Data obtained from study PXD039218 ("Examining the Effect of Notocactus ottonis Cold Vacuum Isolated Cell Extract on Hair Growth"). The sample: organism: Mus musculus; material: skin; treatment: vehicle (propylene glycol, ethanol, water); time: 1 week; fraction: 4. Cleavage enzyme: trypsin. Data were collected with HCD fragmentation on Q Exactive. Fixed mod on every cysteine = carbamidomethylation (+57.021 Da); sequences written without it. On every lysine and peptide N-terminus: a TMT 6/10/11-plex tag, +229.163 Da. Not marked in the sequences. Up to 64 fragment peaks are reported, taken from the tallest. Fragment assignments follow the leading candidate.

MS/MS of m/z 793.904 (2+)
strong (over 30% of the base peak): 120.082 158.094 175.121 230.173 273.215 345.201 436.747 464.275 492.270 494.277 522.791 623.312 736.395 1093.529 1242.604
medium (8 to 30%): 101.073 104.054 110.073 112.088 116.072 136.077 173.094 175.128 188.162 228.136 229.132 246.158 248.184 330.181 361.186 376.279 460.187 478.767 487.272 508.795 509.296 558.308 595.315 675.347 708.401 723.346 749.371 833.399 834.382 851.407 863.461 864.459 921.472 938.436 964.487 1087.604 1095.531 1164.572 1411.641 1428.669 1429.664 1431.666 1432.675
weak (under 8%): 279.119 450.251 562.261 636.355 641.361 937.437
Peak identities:
- y1 +R, 175.12
- y2 +A, 246.16
- y4 +FT, 494.28
- y7 +GGD, 723.35
- y8 +Q, 851.41
- y9 +I, 964.49
- y10 +M, 1095.53
- y11 +F, 1242.60
- b1 +D, 345.20
- b2 +F, 492.27
- b3 +M, 623.31
- b4 +I, 736.40
- b5 +Q, 864.46
- b6 +G, 921.47
- b8 +GD, 1093.53
- y1-17, 158.09
- y2-17, 229.13
- y3-17, 330.18
- y8-18, 833.40
- y8-17, 834.38
- a2, 464.28
- a3, 595.32
- a4, 708.40
- int TA, 173.09
- int FM, 279.12
- Q immonium, 101.07
- M immonium, 104.05
- R-17 immonium, 112.09
- F immonium, 120.08
- cleaved tag, 230.17
Putative peptide: DFMIQGGDFTAR
Conf.: 99%
Modified residues: only the fixed ones
Molecular formula: C67[13C]4H108N17[15N]O21S
Backbone bonds with an ion: 9 of 11
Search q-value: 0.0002
Source protein: Peptidyl-prolyl cis-trans isomerase C (Ppic, P30412)
Residues: 93-104
Measured neutral mass: 1585.793 Da
Stretches of unproven order: G7-D8, F9-T10